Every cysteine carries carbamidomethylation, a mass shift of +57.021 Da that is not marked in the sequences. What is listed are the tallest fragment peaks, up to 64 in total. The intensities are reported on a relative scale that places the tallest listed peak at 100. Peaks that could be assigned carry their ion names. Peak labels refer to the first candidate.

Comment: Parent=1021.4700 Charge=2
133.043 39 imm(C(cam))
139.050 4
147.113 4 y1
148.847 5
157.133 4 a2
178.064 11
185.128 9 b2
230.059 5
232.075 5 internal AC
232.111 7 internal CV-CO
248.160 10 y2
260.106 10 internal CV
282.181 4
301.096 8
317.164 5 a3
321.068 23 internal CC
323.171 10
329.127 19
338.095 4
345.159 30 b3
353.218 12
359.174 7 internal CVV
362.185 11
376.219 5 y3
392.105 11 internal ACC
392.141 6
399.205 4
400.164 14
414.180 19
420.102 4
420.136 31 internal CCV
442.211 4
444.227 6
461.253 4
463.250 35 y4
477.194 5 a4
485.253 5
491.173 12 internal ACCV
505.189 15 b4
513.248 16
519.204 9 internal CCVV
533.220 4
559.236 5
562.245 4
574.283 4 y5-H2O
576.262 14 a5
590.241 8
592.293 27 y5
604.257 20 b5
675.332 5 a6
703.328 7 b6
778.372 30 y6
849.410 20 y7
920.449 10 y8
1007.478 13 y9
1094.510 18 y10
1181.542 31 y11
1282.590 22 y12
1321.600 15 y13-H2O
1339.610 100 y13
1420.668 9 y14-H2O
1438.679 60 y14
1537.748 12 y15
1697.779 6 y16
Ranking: {"LACCVVGTSSSAAWESQTK": 0.99}
Molecular formula: C84H136N24O31S2
Intensity explained: 78%
Bonds covered: 17 of 18
Neutral mass: 2040.925 Da

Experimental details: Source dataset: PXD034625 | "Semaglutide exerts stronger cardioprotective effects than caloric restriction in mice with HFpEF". The biological material was derived from Mus musculus. Proteins from plasma digested with trypsin, peptides fractionated offline (Dionex Ultimate 3000), separated by Easy-nLC 1200 and measured on Orbitrap Exploris 480 or Q Exactive HF; DDA library runs, DIA for samples. Conditions of this sample: material: blood plasma. Digestion was done with trypsin. Fragmentation was carried out by HCD.